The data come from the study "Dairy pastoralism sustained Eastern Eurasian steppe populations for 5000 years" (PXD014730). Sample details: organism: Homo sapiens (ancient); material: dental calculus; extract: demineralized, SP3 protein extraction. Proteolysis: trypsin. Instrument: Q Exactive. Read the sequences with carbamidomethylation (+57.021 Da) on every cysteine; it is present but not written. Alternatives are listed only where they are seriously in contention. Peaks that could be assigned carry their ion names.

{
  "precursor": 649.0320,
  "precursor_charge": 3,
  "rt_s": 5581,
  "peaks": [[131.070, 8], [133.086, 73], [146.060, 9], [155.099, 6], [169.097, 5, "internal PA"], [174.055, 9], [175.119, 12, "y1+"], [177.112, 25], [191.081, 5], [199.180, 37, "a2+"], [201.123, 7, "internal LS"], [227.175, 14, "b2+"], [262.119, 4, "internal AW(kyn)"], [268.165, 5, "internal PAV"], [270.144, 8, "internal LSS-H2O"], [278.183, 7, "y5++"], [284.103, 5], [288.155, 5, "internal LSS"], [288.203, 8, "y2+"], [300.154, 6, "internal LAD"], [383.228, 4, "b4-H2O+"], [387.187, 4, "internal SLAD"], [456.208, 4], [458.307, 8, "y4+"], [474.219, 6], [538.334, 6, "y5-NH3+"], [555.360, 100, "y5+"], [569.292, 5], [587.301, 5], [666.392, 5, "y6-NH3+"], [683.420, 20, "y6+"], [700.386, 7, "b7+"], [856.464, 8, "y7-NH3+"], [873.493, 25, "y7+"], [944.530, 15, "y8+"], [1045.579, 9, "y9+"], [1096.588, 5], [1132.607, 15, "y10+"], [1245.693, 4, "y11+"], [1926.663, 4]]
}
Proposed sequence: LLSSLADLSTAW(kyn)QPAVLR, 0.90
Modified residues: oxidation to kynurenine on W12
Calculated mass: 1944.0680 Da
Precursor error: +3.2 ppm
Measured neutral mass: 1944.074 Da